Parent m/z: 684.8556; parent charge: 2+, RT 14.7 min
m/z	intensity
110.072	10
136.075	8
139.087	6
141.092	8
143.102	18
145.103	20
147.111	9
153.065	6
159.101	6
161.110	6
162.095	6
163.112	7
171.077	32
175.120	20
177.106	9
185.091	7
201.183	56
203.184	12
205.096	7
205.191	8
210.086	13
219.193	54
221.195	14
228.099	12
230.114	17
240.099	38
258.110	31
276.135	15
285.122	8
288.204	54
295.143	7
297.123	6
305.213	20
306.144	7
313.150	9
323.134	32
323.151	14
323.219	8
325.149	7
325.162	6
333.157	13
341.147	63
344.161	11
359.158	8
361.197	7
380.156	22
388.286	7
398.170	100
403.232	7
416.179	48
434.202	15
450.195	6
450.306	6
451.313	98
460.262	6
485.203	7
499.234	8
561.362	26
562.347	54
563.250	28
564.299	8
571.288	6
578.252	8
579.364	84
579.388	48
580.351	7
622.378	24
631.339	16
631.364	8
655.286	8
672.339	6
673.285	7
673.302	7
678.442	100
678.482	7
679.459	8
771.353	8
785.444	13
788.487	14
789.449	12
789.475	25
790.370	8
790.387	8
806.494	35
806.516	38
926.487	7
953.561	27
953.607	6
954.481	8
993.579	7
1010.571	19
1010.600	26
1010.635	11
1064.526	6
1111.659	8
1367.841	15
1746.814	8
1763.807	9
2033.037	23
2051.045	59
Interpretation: (+42.01)-AGSTGFQVQK(+304.21) (prob. 0.99)
Formula: C53[13C]7H97N16[15N]O19
Monoisotopic mass: 1367.7352 Da
Precursor error: -28.1 ppm
Cleavages seen: 8 of 9
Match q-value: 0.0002
Observed mass: 1367.697 Da
Order not fixed by the main ion series: A1-G2
Peak assignments:
153.07  b2-H2O
171.08  b2
177.11  int GF-CO
205.10  int GF
230.11  a3
240.10  b3-H2O
258.11  b3
276.14  int FQ
305.21  intact tag
306.14  int TGF
333.16  int GFQ
341.15  b4-H2O
359.16  b4
398.17  b5-H2O
416.18  b5
434.20  int TGFQ
451.31  y1
561.36  y2-H2O
562.35  y2-NH3
563.25  b6
579.39  y2
673.30  b7-H2O
678.44  y3
788.49  y4-H2O
789.48  y4-NH3
790.37  b8
806.49  y4
953.56  y5
993.58  y6-NH3
1010.60  y6
1111.66  y7

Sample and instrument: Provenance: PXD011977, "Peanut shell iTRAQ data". The specimen is from Arachis hypogaea. The sample: run type: fraction series; material: shell; extract: high-pH reversed-phase peptide fraction; itraq channels: mixed treatment conditions. Peptides were generated by digestion with trypsin. The mass spectrometer used for acquisition was TripleTOF 5600.